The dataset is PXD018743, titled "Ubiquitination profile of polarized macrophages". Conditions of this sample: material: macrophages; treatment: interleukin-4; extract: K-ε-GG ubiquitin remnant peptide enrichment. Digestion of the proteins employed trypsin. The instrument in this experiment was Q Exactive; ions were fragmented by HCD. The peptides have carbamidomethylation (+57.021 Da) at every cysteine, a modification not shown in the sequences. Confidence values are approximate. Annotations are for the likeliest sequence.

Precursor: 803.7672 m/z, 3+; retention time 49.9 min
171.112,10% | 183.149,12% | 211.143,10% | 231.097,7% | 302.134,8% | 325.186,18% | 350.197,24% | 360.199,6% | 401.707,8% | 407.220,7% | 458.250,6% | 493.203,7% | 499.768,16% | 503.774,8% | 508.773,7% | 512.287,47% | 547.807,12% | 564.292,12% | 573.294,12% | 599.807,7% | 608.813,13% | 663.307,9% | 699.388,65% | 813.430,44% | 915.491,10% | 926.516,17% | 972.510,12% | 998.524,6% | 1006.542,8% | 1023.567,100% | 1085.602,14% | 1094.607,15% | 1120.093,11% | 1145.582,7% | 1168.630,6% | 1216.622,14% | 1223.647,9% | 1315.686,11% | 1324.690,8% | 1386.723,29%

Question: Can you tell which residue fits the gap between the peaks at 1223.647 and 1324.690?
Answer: The match is threonine (T): gap 101.043, residue mass 101.048.

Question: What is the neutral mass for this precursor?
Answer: It comes to 2408.280 Da, via (m/z − 1.00728) × 3.

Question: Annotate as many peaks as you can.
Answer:
ion	m/z
y3 +ANR	360.199
y5 +PK[GG]	699.388
y5++	350.197
y6 +N	813.430
y6++	407.220
y7 +L	926.516
y8 +P	1023.567
y8++	512.287
y9 +A	1094.607
y9++	547.807
y10 +E	1223.647
y11 +T	1324.690
y19++	1120.093
b2 +VA	171.112
b6	663.307
b9 +PVL	972.510
b10 +L	1085.602
b12 +TE	1315.686
b13 +A	1386.723
y8-NH3	1006.542
y8-NH3++	503.774
y17-NH3++	998.524
b11-H2O	1168.630
int. PL-CO	183.149
int. PL	211.143
int. TE	231.097
int. TEA	302.134
int. PLN	325.186
int. PEEH	493.203

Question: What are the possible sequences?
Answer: VAPEEHPVLLTEAPLNPK[GG]ANR (secure)

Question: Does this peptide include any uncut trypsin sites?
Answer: No.

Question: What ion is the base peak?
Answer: The signal at m/z 1023.567 is annotated y8: the last 8 residues (PLNPKANR), charge 1+.

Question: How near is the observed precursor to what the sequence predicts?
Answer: Referenced to the computed m/z of 803.7677, the error is -0.6 ppm.